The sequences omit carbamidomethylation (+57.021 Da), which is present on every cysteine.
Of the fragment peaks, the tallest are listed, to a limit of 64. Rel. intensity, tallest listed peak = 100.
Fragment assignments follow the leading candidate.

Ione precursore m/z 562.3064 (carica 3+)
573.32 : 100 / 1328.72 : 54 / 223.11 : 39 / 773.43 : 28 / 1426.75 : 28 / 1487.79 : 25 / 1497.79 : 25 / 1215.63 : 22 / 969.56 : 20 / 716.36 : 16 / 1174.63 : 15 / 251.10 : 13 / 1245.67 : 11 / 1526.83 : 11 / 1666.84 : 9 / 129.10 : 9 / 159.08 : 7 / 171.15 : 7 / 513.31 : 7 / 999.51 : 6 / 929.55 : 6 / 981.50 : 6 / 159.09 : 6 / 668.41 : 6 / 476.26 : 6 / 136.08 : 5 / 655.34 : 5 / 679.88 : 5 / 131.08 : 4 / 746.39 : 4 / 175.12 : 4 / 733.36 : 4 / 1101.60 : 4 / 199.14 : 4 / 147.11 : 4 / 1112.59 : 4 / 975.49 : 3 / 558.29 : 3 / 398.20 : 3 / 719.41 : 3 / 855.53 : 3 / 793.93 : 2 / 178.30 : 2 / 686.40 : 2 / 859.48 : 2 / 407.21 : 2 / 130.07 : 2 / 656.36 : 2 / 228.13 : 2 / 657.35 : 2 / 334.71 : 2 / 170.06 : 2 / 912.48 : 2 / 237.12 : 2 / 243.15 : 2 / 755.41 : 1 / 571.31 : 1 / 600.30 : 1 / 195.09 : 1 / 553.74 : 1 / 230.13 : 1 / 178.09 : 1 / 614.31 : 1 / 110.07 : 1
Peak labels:
131.08 a2
159.08 b2
175.12 y1
398.20 b8-18^2
407.21 b8^2
476.26 y4
573.32 y5
686.40 y6
716.36 b7
755.41 y14-17^2
773.43 y7
912.48 b9
969.56 y9
981.50 b10-18
999.51 b10
1112.59 b11
1526.83 y14
Rank 1: SASVNKEPVSLPGIMR
Match confidence: 99%
Mods: none | Bonds covered: 8 of 15 | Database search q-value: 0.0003 | Protein match: LIM domain only protein 7 (LMO7, Q8WWI1) | Position in protein: 1491-1506 | Protein's organism: Homo sapiens | Order taken from the database: S1-A2, S3-E7, G13-M15

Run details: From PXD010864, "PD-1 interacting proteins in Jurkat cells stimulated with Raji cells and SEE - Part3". The origin of the sample is Homo sapiens. Conditions of this sample: strain: Jurkat T cells with Raji B cells; material: cell lysate; extract: Strep-Tactin affinity purification of PD-1 complexes. Digestion enzyme: trypsin. Tandem mass spectra were obtained on Orbitrap Fusion Lumos. Charge deconvolution was applied to those fragments whose charge was readable.